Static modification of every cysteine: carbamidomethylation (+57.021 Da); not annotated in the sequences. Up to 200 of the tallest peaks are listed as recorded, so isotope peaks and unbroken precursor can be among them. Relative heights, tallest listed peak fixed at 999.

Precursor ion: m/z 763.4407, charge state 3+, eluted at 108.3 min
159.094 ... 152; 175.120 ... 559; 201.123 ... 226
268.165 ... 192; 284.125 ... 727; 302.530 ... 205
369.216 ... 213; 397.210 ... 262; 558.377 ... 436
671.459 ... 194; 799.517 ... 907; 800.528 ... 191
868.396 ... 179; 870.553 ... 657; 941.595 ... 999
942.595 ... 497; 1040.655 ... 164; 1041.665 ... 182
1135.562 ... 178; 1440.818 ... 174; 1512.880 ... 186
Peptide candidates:
* GPLPDAIIAGDDLVAAGAIAALKR, 90%
Formula: C102H174N28O31 | Monoisotopic mass: 2287.2900 Da | Matched intensity: 82% | Cleavages seen: 10 of 23 | Precursor neutral mass: 2287.300 Da
Fragment matches: y_1 = 175.12, b_3 = 268.17, internal PDA = 284.13, internal LPDA = 397.21, y_5 = 558.38, y_6 = 671.46, y_8 = 799.52, y_9 = 870.55, y_10 = 941.60, y_10 M+1 = 942.60, y_11 = 1040.66, y_11 M+1 = 1041.67, b_12 = 1135.56, y_15 = 1440.82

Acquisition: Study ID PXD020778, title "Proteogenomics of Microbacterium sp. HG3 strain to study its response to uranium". organism=Microbacterium sp. Sample details: strain: HG3. The peptides come from proteins digested with trypsin. Instrument | Q Exactive HF.